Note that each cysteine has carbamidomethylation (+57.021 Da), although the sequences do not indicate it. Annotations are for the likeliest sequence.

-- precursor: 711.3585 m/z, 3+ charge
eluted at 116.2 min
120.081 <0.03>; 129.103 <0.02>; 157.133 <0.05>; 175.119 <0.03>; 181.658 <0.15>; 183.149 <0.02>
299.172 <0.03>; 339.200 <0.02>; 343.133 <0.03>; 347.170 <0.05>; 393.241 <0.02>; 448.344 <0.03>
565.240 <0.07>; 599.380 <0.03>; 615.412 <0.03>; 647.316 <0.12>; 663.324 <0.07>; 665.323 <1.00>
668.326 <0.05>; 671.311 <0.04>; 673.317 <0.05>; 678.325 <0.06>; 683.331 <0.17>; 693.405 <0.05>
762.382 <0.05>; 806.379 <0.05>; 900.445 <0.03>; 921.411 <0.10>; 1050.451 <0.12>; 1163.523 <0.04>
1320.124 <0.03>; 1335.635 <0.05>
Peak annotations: y1+ (175.119), y3+ (347.170), y4+ (565.240), y5+ (678.325), y6+ (806.379), y7+ (921.411), y8+ (1050.451), y9+ (1163.523), y11+ (1335.635), b3+ (299.172), a2+ (157.133)
Putative peptide: ALNAGATVVTALEDQLW[Dioxidation]GDR
Estimated probability: 0.90
Elemental formula: C91H146N26O33
Mass error: -0.4 ppm
Matched intensity: 24%
Backbone bonds with an ion: 10 of 19
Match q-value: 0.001
Protein match: Uncharacterized protein Rv0887c (Rv0887c, P9WKQ3)
Protein positions: 115-134
Residues whose order the peaks leave open: A1-N3, A4-V9, T10-A11, G18-D19

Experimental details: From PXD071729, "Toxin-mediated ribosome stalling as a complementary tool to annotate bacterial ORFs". Sample source (organism): Mycobacterium tuberculosis H37Rv. The peptides result from digestion with trypsin. Instrument | Orbitrap Eclipse.